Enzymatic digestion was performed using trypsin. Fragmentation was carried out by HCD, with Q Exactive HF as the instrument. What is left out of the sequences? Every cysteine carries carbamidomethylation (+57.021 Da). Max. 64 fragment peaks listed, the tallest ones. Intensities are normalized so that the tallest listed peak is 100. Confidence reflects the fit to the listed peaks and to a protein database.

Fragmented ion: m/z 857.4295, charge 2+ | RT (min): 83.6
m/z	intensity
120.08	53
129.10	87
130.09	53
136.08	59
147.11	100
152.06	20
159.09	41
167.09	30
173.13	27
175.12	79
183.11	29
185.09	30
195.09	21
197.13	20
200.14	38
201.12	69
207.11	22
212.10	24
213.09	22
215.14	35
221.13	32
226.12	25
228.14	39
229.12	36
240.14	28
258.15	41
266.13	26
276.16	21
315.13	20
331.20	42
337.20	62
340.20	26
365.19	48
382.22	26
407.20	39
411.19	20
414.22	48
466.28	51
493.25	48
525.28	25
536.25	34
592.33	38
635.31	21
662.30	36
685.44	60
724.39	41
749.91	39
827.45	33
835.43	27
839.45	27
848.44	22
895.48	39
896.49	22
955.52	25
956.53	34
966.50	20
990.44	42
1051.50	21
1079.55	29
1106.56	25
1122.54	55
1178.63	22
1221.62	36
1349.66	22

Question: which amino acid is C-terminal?
Lysine, written K.

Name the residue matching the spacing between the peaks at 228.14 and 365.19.
Measured gap 137.05 versus residue mass 137.06: a match to histidine (H).

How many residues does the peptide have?
16 amino acid residues.

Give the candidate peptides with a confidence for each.
GLGHQVATDSLVEMEK
Match confidence: confident, 99%

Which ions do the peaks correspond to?
147.11: y(1) | 276.16: y(2) | 407.20: y(3) | 536.25: y(4) | 635.31: y(5) | 835.43: y(7) | 1051.50: y(9) | 1122.54: y(10) | 1221.62: y(11) | 1349.66: y(12) | 228.14: b(3) | 365.19: b(4) | 493.25: b(5) | 592.33: b(6) | 1079.55: b(11) | 1178.63: b(12) | 129.10: y(1)-H2O | 130.09: y(1)-NH3 | 258.15: y(2)-H2O | 200.14: a(3) | 848.44: precursor-H2O²⁺

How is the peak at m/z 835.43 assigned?
At m/z 835.43 the ion is y(7), which denotes the last 7 residues (SLVEMEK), charge 1+.